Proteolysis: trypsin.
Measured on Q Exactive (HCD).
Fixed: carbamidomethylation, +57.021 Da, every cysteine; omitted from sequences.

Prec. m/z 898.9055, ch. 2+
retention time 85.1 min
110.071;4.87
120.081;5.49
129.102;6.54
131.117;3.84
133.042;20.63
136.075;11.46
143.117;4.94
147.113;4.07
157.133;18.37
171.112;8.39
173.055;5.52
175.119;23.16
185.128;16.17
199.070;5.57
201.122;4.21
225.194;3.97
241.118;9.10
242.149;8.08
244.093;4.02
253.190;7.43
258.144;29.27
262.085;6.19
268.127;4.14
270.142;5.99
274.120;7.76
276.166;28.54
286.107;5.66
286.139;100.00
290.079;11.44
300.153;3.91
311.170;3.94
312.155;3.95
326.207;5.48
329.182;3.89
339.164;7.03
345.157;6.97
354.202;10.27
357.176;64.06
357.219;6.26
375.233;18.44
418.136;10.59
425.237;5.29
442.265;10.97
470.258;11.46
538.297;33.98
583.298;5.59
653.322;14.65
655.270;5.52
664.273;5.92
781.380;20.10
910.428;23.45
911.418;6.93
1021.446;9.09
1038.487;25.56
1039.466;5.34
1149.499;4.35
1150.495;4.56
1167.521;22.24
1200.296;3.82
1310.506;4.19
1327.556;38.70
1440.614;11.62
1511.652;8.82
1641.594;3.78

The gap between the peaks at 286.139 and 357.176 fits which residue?
Observed difference: 71.037. Matching residue: alanine (A). Residue mass: 71.037.

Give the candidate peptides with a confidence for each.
{"DGIALCEQEQDYVTR": 0.99}

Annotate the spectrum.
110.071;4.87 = ?
120.081;5.49 = ?
129.102;6.54 = ?
131.117;3.84 = ?
133.042;20.63 = imm C(cam)
136.075;11.46 = imm Y
143.117;4.94 = GI-CO internal
147.113;4.07 = ?
157.133;18.37 = IA-CO internal
171.112;8.39 = GI internal
173.055;5.52 = b2
175.119;23.16 = y1
185.128;16.17 = IA internal
199.070;5.57 = ?
201.122;4.21 = VT internal
225.194;3.97 = ?
241.118;9.10 = ?
242.149;8.08 = GIA internal
244.093;4.02 = QD internal
253.190;7.43 = ?
258.144;29.27 = a3
262.085;6.19 = CE-CO internal
268.127;4.14 = b3-H2O
270.142;5.99 = ?
274.120;7.76 = LC internal
276.166;28.54 = y2
286.107;5.66 = ?
286.139;100.00 = b3
290.079;11.44 = CE internal
300.153;3.91 = ?
311.170;3.94 = ?
312.155;3.95 = ?
326.207;5.48 = ?
329.182;3.89 = a4
339.164;7.03 = b4-H2O
345.157;6.97 = ALC internal
354.202;10.27 = ?
357.176;64.06 = b4
357.219;6.26 = y3-H2O
375.233;18.44 = y3
418.136;10.59 = CEQ internal
425.237;5.29 = ?
442.265;10.97 = a5
470.258;11.46 = b5
538.297;33.98 = y4
583.298;5.59 = ?
653.322;14.65 = y5
655.270;5.52 = y10-H2O++
664.273;5.92 = y10++
781.380;20.10 = y6
910.428;23.45 = y7
911.418;6.93 = ?
1021.446;9.09 = y8-NH3
1038.487;25.56 = y8
1039.466;5.34 = ?
1149.499;4.35 = y9-H2O
1150.495;4.56 = y9-NH3
1167.521;22.24 = y9
1200.296;3.82 = ?
1310.506;4.19 = ?
1327.556;38.70 = y10
1440.614;11.62 = ?
1511.652;8.82 = ?
1641.594;3.78 = ?

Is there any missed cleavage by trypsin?
The peptide contains none.